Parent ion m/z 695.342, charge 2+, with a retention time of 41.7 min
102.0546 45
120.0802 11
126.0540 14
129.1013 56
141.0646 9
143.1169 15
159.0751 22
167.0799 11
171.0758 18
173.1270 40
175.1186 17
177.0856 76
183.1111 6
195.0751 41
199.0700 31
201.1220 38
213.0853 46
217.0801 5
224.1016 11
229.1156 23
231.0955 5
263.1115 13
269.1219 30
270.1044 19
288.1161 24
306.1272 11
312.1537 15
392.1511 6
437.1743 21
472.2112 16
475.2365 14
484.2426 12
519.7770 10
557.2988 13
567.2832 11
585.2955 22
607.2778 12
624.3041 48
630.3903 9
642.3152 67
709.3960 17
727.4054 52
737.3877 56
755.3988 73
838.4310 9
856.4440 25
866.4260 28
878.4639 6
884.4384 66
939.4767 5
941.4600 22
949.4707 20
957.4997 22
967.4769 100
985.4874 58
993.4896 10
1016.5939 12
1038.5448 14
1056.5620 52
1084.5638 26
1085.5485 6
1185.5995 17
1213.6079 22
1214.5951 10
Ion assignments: 177.0856 = y2 +SA, 306.1272 = y3 +E, 472.2112 = b3 +[Carbamidomethyl]-ERE, 585.2955 = b4 +L, 642.3152 = b5 +G, 755.3988 = b6 +I, 884.4384 = b7 +E, 985.4874 = b8 +T, 1084.5638 = b9 +V, 288.1161 = y3-18, 1185.5995 = y11-18, 567.2832 = b4-18, 624.3041 = b5-18, 737.3877 = b6-18, 866.4260 = b7-18, 967.4769 = b8-18, 484.2426 = b8-18^2, 159.0751 = a1, 557.2988 = a4, 727.4054 = a6, 856.4440 = a7, 1056.5620 = a9, 173.1270 = int(TV-28), 183.1111 = int(TV-18), 199.0700 = int(ES-18), 201.1220 = int(TV), 213.0853 = int(ET-18), 217.0801 = int(ES), 229.1156 = int(VE), 231.0955 = int(ET), 102.0546 = E immonium
Match: [Carbamidomethyl]-ERELGIETVESA - 0.60 or ERE[Carbamidomethyl]LGIETVESA - 0.10
Precursor neutral mass: 1388.669 Da

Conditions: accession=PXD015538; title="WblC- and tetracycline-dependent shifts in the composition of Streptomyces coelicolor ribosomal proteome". The biological source of the sample is Streptomyces coelicolor A3(2). YEME cultures treated with 0.25 µg/ml tetracycline for 2 h; 70S ribosomes purified by sucrose gradient, urea denatured, reduced, alkylated, trypsin digested, C18 cleaned; nanoLC C18 100 min gradient, Q Exactive HCD, label-free quantification in MaxQuant. Recorded for this sample: strain: A3(2); material: 70S ribosome fraction; genotype: wild type; treatment: untreated. The digestion used trypsin. For these measurements the instrument was Q Exactive and fragmentation was done by HCD.